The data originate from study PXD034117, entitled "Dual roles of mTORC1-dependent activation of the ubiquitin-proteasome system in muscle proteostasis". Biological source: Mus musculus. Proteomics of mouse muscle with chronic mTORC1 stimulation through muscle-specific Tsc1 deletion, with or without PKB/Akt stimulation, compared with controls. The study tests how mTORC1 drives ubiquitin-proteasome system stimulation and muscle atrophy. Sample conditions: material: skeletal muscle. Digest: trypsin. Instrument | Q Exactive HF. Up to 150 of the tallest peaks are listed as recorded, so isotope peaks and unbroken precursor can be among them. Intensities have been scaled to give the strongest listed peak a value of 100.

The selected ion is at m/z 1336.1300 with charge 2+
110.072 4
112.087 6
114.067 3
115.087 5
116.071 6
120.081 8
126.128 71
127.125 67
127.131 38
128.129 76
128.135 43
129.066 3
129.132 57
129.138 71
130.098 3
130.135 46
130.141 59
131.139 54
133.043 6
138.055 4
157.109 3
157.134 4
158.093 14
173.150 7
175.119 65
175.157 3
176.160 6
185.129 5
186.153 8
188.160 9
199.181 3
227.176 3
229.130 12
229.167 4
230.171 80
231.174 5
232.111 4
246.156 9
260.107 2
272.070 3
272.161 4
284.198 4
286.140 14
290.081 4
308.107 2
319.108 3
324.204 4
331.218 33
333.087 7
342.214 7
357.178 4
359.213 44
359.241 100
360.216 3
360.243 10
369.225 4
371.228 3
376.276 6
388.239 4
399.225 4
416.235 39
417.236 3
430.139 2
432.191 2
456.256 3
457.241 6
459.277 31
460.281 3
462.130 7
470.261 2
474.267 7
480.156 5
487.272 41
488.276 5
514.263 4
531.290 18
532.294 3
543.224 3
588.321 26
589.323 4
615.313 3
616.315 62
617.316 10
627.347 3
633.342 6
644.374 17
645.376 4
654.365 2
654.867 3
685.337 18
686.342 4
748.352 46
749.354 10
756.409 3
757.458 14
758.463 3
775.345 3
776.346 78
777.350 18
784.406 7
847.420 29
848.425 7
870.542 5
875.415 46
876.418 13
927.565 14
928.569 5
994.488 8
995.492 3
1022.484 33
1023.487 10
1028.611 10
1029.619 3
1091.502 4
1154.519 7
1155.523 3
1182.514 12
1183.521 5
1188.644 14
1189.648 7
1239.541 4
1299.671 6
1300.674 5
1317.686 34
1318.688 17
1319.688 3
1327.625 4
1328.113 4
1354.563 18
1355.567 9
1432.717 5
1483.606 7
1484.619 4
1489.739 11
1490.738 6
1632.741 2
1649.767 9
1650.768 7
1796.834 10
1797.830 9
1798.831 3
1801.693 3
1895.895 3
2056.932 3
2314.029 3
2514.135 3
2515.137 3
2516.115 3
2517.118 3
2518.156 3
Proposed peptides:
1) (tmt)-EGAEC(cam)VFC(cam)GDEC(cam)TGLLLGDLAR 99%
Error: +6.1 ppm | Share of listed intensity explained: 92% | Bond coverage: 21 of 21 | Protein: Laminin subunit alpha-2 (Lama2, Q60675) | Protein positions: 1563-1584 | Taxon: Mus musculus | Neutral mass: 2670.245 Da | Stretches of unproven order: none
Labelled peaks: 359.241 y3, 230.171 tag ion, 776.346 b5, 128.129 tag reporter, 129.138 tag reporter, 126.128 tag reporter, 127.125 tag reporter, 175.119 y1, 616.315 b4, 130.141 tag reporter, 129.132 tag reporter, 131.139 tag reporter, 748.352 a5, 130.135 tag reporter, 875.415 b6, 359.213 b1, 128.135 tag reporter, 487.272 b3, 416.235 b2, 127.131 tag reporter, 1317.686 y12, 1022.484 b7, 331.218 a1, 459.277 a3, 847.420 a6, 588.321 a4, 1354.563 b10, 531.290 y5, 777.350 b5 isotope, 1318.688 y12 isotope, 644.374 y6, 757.458 y7, 158.093 y1-NH3, 1188.644 y11, 927.565 y9, 286.140 internal-LGD, 876.418 b6 isotope, 229.130 y2-NH3, 1182.514 b8, 1489.739 y14, 360.243 y3 isotope, 617.316 b4 isotope, 749.354 a5 isotope, 1796.834 y16, 1023.487 b7 isotope, 1028.611 y10, 1649.767 y15, 246.156 y2, 1355.567 b10 isotope, 1797.830 y16 isotope, 994.488 a7, 120.081 imm(F), 1154.519 a8, 333.087 internal-C(cam)GD, 462.130 internal-C(cam)GDE, 474.267 y4, 1189.648 y11 isotope, 848.425 a6 isotope, 342.214 y3-NH3, 1483.606 b11, 1650.768 y15 isotope, 133.043 imm(C(cam)), 1490.738 y14 isotope, 1299.671 y12-H2O, 457.241 y4-NH3, 112.087 imm(R-NH3), 185.129 internal-LA, 480.156 internal-FC(cam)GD, 488.276 b3 isotope, 1300.674 y12-H2O isotope, 231.174 tag ion isotope, 928.569 y9 isotope, 1183.521 b8 isotope, 1432.717 y13, 870.542 y8, 290.081 internal-EC(cam), 589.323 a4 isotope, 357.178 internal-GDLA, 232.111 internal-C(cam)V-CO, 157.134 internal-LA-CO, 514.263 y5-NH3, 1484.619 b11 isotope, 645.376 y6 isotope, 284.198 internal-GLL, 388.239 a2, 399.225 internal-LLGD, 272.161 internal-TGL, 1239.541 b9, 417.236 b2 isotope, 360.216 b1 isotope, 1895.895 y17, 532.294 y5 isotope, 460.281 a3 isotope, 1029.619 y10 isotope, 129.066 internal-GA, 227.176 internal-LL, 758.463 y7 isotope, 1801.693 b14, 995.492 a7 isotope, 627.347 y6-NH3, 157.109 y1-H2O, 1319.688 y12 2nd isotope, 1155.523 a8 isotope, 319.108 internal-C(cam)TG, 199.181 internal-LL-CO, 1798.831 y16 2nd isotope, 272.070 internal-EC(cam)-H2O, 456.256 y4-H2O, 308.107 internal-FC(cam), 260.107 internal-C(cam)V, 1632.741 y15-NH3, 432.191 internal-C(cam)TGL